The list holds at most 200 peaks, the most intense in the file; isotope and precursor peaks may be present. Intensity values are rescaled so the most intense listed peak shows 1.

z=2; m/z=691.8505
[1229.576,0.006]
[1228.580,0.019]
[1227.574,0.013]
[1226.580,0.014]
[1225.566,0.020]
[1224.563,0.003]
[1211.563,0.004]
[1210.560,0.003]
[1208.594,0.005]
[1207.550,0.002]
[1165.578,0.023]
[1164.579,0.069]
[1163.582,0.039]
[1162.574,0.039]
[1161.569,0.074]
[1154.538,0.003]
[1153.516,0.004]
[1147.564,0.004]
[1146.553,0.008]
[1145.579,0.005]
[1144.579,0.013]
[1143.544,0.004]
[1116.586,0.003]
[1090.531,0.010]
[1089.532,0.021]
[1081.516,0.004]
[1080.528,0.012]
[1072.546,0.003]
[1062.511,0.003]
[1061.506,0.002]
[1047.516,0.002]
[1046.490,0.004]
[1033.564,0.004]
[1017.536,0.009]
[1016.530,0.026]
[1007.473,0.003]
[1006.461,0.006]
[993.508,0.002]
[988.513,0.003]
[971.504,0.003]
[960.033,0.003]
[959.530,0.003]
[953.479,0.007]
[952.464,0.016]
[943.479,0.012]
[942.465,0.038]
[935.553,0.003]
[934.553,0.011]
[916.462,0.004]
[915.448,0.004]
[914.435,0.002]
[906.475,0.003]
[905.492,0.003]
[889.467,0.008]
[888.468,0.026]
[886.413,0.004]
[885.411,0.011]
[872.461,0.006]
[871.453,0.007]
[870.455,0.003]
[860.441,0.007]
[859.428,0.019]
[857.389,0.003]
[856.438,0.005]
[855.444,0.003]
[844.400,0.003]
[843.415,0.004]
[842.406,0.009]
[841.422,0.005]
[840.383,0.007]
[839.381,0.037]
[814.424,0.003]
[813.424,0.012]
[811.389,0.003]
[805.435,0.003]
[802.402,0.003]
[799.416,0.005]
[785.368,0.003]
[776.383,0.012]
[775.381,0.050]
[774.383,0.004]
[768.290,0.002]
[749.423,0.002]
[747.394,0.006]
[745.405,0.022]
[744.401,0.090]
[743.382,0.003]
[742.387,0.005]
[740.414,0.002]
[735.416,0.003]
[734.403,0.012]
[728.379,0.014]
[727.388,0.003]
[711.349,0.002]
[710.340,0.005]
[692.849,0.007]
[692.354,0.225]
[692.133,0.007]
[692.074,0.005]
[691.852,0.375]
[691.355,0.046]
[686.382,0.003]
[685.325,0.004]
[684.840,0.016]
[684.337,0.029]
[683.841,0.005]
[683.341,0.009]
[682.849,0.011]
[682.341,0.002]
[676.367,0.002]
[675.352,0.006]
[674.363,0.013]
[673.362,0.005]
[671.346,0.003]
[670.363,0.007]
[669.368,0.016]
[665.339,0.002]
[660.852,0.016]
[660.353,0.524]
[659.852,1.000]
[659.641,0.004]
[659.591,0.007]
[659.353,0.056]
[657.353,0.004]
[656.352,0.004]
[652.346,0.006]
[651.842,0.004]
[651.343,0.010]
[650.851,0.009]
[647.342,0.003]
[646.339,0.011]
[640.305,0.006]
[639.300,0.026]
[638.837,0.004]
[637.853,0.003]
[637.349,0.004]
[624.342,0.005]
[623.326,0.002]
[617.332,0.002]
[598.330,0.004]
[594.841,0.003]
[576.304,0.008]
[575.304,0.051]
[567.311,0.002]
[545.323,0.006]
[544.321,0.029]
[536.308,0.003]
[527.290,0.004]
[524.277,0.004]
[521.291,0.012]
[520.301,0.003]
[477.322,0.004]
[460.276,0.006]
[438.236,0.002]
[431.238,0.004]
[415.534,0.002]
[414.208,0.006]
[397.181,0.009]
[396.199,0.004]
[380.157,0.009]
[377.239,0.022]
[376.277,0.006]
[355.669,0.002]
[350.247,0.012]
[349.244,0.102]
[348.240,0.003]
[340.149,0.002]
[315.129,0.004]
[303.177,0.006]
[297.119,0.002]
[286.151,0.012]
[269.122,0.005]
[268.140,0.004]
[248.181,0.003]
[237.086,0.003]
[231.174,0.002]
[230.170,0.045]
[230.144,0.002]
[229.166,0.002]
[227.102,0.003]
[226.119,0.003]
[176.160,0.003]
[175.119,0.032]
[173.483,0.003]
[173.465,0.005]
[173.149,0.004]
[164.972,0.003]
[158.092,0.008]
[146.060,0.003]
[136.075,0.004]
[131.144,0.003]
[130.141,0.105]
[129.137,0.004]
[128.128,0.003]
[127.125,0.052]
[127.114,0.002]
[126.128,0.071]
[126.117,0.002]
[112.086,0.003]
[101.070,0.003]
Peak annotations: 659.852 -> prec-CH4SO++, 660.353 -> prec-CH4SO++ isotope, 691.852 -> prec++, 692.354 -> prec++ isotope, 130.141 -> reporter, 349.244 -> a1+, 744.401 -> y6+, 126.128 -> reporter, 127.125 -> reporter, 575.304 -> b3-CH4SO+, 775.381 -> b5-CH4SO+, 230.170 -> cleaved tag, 942.465 -> y8-CH4SO+, 839.381 -> b5+, 175.119 -> y1+, 544.321 -> y4+, 639.300 -> b3+, 888.468 -> b6-CH4SO+, 1016.530 -> b7-CH4SO+, 745.405 -> y6+ isotope, 377.239 -> b1+, 859.428 -> y7+, 660.852 -> prec-CH4SO++ 2nd isotope, 952.464 -> b6+, 1144.579 -> b8-CH4SO+, 776.383 -> b5-CH4SO+ isotope, 286.151 -> y2-NH3+, 350.247 -> a1+ isotope, 1080.528 -> b7+, 682.849 -> prec-H2O++, 646.339 -> b4-CH4SO+, 842.406 -> y7-NH3+, 683.341 -> prec-NH3++, 1017.536 -> b7-CH4SO+ isotope, 576.304 -> b3-CH4SO+ isotope, 158.092 -> y1-NH3+, 889.467 -> b6-CH4SO+ isotope, 692.849 -> prec++ 2nd isotope, 840.383 -> b5+ isotope, 460.276 -> b2-CH4SO+, 414.208 -> y3-NH3+, 640.305 -> b3+ isotope, 303.177 -> y2+, 1006.461 -> y8+, 545.323 -> y4+ isotope, 673.362 -> y5+, 683.841 -> prec-NH3++ isotope, 1145.579 -> b8-CH4SO+ isotope, 841.422 -> y7-H2O+, 710.340 -> b4+, 129.137 -> reporter, 524.277 -> b2+, 431.238 -> y3+, 527.290 -> y4-NH3+, 843.415 -> y7-NH3+ isotope, 1007.473 -> y8+ isotope, 647.342 -> b4-CH4SO+ isotope, 112.086 -> Imm-R-NH3, 101.070 -> Imm-Q, 1062.511 -> b7-H2O+, 128.128 -> reporter, 131.144 -> reporter, 811.389 -> a5+, 682.341 -> a4+, 126.117 -> reporter, 231.174 -> cleaved tag isotope, 711.349 -> b4+ isotope
Call: (+229.16)-FM(+15.99)DAELQQR (firm)
Modifications: a TMT 6/10/11-plex tag on the N-terminus and oxidation on M2; Formula: C56[13C]4H96N15[15N]O19S; Precursor error: +0.1 ppm; Bonds covered: 8 of 8; Species: Chlamydomonas reinhardtii; Measured neutral mass: 1381.686 Da; Order not shown by the fragments: none

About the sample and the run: Taxonomy: Chlamydomonas reinhardtii. Recorded for this sample: material: extracellular vesicles from culture medium. Enzymatic digestion was performed using trypsin. Run on Orbitrap Fusion, fragmented with HCD.